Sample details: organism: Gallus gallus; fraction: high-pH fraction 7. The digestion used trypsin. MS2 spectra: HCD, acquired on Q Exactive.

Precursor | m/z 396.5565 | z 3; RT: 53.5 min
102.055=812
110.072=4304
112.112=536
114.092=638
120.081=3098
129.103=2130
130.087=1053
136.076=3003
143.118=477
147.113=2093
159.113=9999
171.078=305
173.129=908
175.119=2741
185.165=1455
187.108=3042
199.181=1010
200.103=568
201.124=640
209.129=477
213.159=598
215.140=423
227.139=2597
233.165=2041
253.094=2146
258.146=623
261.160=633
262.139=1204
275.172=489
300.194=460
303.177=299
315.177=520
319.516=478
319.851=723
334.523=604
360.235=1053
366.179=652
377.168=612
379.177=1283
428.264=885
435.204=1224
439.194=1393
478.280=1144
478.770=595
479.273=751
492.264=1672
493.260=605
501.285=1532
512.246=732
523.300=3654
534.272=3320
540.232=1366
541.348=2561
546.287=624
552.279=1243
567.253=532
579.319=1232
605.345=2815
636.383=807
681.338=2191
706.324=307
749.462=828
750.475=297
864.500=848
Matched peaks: y1 +R (175.119); y2 +K[Carbamidomethyl] (360.235); y3 +Y (523.300); y4 +I (636.383); y5 +L (749.462); y6 +D (864.500); y7 2+ +H (501.285); y7 3+ (334.523); b2 +SV (187.108); b4 +HD (439.194); b5 +L (552.279); b5-H2O (534.272); a2 (159.113); int(HD) (253.094); int(HDL) (366.179); imm. H (110.072); imm. Y (136.076)
Shortlist: {"SVHDLIYK[Carbamidomethyl]R": "75%", "none of these": "25%"}